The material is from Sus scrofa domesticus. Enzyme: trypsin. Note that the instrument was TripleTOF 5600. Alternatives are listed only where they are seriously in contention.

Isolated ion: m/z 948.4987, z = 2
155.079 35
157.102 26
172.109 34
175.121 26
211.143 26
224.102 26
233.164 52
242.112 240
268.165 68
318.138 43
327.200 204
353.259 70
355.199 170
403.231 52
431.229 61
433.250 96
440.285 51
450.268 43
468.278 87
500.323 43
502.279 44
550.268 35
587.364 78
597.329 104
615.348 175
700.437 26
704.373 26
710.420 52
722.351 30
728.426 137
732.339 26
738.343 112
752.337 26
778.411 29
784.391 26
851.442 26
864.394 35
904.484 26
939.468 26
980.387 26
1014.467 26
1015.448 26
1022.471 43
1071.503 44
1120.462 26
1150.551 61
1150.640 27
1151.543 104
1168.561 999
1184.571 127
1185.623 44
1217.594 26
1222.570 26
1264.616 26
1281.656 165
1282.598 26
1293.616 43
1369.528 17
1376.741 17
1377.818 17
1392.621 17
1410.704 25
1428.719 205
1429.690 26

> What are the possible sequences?
SPGIIFIPGYISTMNGTK
Confidence: 99%

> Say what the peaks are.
{"y11": 1168.561, "b3": 242.112, "y13": 1428.719, "a4": 327.200, "b6": 615.348, "b4": 355.199, "y12": 1281.656, "b7": 728.426, "y7": 738.343, "y11-NH3": 1151.543, "b6-H2O": 597.329, "b5": 468.278, "int. PGI": 268.165, "y11-H2O": 1150.551, "int. IPGY": 431.229, "b7-H2O": 710.420, "a5": 440.285, "y10": 1071.503, "b5-H2O": 450.268, "y5": 550.268, "int. IP": 211.143, "b3-H2O": 224.102, "a7": 700.437, "y8": 851.442, "y12-NH3": 1264.616, "y13-H2O": 1410.704}